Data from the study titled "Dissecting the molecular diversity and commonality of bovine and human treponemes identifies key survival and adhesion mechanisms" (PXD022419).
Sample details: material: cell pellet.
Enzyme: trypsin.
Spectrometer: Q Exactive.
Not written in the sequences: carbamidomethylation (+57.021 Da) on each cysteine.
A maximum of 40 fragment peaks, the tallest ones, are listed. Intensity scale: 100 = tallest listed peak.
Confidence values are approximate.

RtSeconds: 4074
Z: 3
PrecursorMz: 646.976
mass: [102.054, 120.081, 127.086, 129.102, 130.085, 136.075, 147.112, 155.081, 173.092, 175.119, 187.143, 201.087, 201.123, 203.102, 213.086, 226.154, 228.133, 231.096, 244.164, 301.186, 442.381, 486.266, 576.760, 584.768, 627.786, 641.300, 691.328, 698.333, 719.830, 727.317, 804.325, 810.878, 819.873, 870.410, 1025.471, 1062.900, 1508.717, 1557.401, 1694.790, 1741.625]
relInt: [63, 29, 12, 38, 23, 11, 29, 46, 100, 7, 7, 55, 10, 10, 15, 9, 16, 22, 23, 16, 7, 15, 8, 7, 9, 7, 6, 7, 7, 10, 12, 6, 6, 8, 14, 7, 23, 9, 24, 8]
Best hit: AETEINLPFITADANGPK with a calcium ion in place of two protons (+37.947 Da); the site is not settled
Reliability: 90%
Other contenders: none in contention
Identified fragments:
m/z 173.09: a2+
m/z 102.05: immonium E
m/z 201.09: b2+
m/z 155.08: int. GP
m/z 129.10: y1-H2O+
m/z 120.08: immonium F
m/z 147.11: y1+
m/z 1508.72: y14+
m/z 244.16: y2+
m/z 130.09: y1-NH3+
m/z 231.10: int. ET
m/z 301.19: y3+
m/z 228.13: int. IN
m/z 486.27: y5+
m/z 213.09: int. ET-H2O
m/z 127.09: int. GP-CO
m/z 203.10: int. ET-CO
m/z 226.15: y2-H2O+
m/z 641.30: y12++
m/z 584.77: y11++
m/z 698.33: y13++
m/z 810.88: y15-NH3++